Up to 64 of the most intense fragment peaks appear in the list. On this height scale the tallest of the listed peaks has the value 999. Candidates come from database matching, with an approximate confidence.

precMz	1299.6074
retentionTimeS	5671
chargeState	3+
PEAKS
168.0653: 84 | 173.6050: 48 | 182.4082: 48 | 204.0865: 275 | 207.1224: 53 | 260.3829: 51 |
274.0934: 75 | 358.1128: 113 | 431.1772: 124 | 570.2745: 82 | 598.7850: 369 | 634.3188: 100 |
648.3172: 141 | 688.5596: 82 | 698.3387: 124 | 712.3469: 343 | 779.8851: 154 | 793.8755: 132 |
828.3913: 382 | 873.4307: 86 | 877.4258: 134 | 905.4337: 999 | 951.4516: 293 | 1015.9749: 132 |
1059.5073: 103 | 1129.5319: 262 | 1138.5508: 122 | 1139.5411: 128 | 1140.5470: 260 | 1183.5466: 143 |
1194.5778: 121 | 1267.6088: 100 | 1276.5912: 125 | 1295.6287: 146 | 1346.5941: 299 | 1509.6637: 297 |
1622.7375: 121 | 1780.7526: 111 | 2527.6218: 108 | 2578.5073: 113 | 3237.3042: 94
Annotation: {"b10^2": 570.2745, "b11^2": 598.7850, "b12^2": 648.3172, "y6": 698.3387, "b13^2": 712.3469, "b14^2": 793.8755, "b15-H2O^2": 828.3913, "b8": 905.4337, "b17^2": 951.4516, "b21-NH3^2": 1129.5319, "b10": 1139.5411, "y10": 1183.5466, "b22^2": 1194.5778, "b23-NH3^2": 1267.6088, "b12": 1295.6287, "y11": 1346.5941, "y12": 1509.6637, "y13": 1622.7375}
Best hit: ASRPFSMQPHGVQYSVEQSGTLYYNELEESYTAK
How sure: 0.90
Elemental formula: C172H254N44O58S
Calculated monoisotopic mass: 3895.7999 Da
Share of listed intensity explained: 63%
Bond coverage: 12 of 33
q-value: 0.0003
From protein: ferroxidase (cp, A0A1S3KL83)
Residues: 511-544
Observed mass: 3895.800 Da
Order not fixed by the main ion series: A1-Q8, P9-H10, S15-E17, Q18-T21, N25-E28, E29-K34

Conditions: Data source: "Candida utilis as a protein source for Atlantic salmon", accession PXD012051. The sample was prepared from Salmo salar. Sample details: material: blood plasma. The digesting enzyme was trypsin. Run on Q Exactive.